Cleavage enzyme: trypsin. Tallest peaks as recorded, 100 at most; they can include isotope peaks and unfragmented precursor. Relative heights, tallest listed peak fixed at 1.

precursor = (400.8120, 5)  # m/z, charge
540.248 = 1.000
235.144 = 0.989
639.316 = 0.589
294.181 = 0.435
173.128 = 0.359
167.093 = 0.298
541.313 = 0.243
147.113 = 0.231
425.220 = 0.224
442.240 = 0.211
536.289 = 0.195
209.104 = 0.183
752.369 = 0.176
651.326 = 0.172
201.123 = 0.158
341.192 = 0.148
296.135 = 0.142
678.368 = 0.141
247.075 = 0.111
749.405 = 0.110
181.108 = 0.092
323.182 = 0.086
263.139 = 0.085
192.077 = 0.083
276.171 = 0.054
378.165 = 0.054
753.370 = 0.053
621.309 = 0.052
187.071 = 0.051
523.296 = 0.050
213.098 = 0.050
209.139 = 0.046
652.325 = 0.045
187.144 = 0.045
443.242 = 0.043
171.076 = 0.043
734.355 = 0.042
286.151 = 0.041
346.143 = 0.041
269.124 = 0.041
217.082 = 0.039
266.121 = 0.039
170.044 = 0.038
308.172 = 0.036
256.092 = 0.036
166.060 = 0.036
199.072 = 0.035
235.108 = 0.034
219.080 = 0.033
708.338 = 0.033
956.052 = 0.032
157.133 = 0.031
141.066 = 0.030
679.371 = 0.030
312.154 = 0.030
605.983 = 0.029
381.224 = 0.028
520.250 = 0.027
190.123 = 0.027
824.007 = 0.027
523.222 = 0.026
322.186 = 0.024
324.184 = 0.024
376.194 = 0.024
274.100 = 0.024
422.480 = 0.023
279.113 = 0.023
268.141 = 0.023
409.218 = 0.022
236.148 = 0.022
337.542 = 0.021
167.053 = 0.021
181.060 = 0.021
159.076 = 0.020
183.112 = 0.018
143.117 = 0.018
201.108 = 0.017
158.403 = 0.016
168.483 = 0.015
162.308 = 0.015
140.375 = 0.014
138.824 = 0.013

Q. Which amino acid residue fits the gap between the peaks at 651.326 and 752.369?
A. The observed gap, 101.043, agrees with the residue mass of threonine (T), 101.048.

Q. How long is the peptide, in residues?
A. A total of 17 residues.

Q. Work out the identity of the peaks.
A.
| m/z | ion |
|---|---|
| 147.113 | y1 +K |
| 341.192 | y2 +H[Carbamidomethyl] |
| 442.240 | y3 +T |
| 541.313 | y4 +V |
| 181.108 | y4+++ |
| 678.368 | y5 +H |
| 749.405 | y6 +A |
| 286.151 | b2 +ER |
| 536.289 | b4 +LH |
| 651.326 | b5 +D |
| 752.369 | b6 +T |
| 323.182 | y2-H2O |
| 523.296 | y4-H2O |
| 268.141 | b2-H2O |
| 269.124 | b2-NH3 |
| 381.224 | b3-H2O |
| 734.355 | b6-H2O |
| 308.172 | int(AHV) |
| 322.186 | int(LAH) |
| 409.218 | int(SLAH) |
| 324.184 | y2-H2O iso1 |
| 443.242 | y3 iso1 |
| 652.325 | b5 iso1 |
| 679.371 | y5 iso1 |
| 753.370 | b6 iso1 |

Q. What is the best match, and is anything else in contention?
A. ERLHDTIGESLAHVTH[Carbamidomethyl]K
P(correct): 90%

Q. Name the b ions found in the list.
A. b2, b4, b5 and b6.

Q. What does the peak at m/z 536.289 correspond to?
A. The ion observed at m/z 536.289 is b4. It represents the first 4 residues (ERLH), charge 1+.